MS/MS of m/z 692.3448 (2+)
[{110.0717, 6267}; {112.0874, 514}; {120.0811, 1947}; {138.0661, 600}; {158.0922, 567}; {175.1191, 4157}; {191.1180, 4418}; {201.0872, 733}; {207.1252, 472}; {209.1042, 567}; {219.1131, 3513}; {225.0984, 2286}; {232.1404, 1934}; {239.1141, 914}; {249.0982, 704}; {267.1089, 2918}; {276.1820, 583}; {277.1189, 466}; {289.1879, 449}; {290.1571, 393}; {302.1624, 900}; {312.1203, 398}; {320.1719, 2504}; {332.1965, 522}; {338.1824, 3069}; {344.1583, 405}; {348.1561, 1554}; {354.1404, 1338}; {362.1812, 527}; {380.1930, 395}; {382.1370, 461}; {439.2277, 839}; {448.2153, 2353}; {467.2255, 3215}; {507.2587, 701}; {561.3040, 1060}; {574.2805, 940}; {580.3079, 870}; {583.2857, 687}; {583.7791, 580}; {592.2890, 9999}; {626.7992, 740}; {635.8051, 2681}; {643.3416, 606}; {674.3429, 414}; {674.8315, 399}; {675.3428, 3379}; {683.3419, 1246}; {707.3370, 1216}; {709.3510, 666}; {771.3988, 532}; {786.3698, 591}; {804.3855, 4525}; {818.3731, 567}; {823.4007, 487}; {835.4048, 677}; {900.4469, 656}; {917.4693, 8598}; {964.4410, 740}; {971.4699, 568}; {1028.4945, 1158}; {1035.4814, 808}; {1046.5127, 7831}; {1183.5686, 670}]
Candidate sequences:
* LSHELENIGTDR	0.99
Molecular formula: C57H94N18O22
Calculated monoisotopic mass: 1382.6790 Da
Mass error: -2.9 ppm
Bond coverage: 9 of 11
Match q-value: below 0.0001
Protein: Trigger factor (tig, Q0RPH4)
Protein's organism: Frankia alni
Measured neutral mass: 1382.675 Da
Order taken from the database: G9-D11
Annotated peaks:
[{110.0717, 6267} H immonium; {112.0874, 514} R-NH3 immonium; {120.0811, 1947} unassigned; {138.0661, 600} unassigned; {158.0922, 567} y1-NH3; {175.1191, 4157} y1; {191.1180, 4418} unassigned; {201.0872, 733} unassigned; {207.1252, 472} unassigned; {209.1042, 567} unassigned; {219.1131, 3513} unassigned; {225.0984, 2286} int SH; {232.1404, 1934} unassigned; {239.1141, 914} int HE-CO; {249.0982, 704} int HE-H2O; {267.1089, 2918} int HE; {276.1820, 583} unassigned; {277.1189, 466} unassigned; {289.1879, 449} unassigned; {290.1571, 393} unassigned; {302.1624, 900} unassigned; {312.1203, 398} unassigned; {320.1719, 2504} b3-H2O; {332.1965, 522} unassigned; {338.1824, 3069} b3; {344.1583, 405} unassigned; {348.1561, 1554} unassigned; {354.1404, 1338} int SHE; {362.1812, 527} int HEL-H2O; {380.1930, 395} int HEL; {382.1370, 461} unassigned; {439.2277, 839} a4; {448.2153, 2353} y4; {467.2255, 3215} b4; {507.2587, 701} unassigned; {561.3040, 1060} y5; {574.2805, 940} unassigned; {580.3079, 870} b5; {583.2857, 687} y10-H2O(2+); {583.7791, 580} y10-NH3(2+); {592.2890, 9999} y10(2+); {626.7992, 740} y11-H2O(2+); {635.8051, 2681} y11(2+); {643.3416, 606} unassigned; {674.3429, 414} unassigned; {674.8315, 399} unassigned; {675.3428, 3379} y6; {683.3419, 1246} precursor-H2O(2+); {707.3370, 1216} unassigned; {709.3510, 666} b6; {771.3988, 532} unassigned; {786.3698, 591} y7-H2O; {804.3855, 4525} y7; {818.3731, 567} unassigned; {823.4007, 487} b7; {835.4048, 677} unassigned; {900.4469, 656} y8-NH3; {917.4693, 8598} y8; {964.4410, 740} unassigned; {971.4699, 568} unassigned; {1028.4945, 1158} y9-H2O; {1035.4814, 808} unassigned; {1046.5127, 7831} y9; {1183.5686, 670} y10]

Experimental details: The origin of the sample is Frankia alni ACN14a. Proteomic profiling of the nitrogen-fixing actinobacterium Frankia alni ACN14a to define proteins involved in its molecular dialogue with its actinorhizal plant host. Sample details: strain: ACN14a. Digestion was done with trypsin. The experiment used Q Exactive as its mass spectrometer.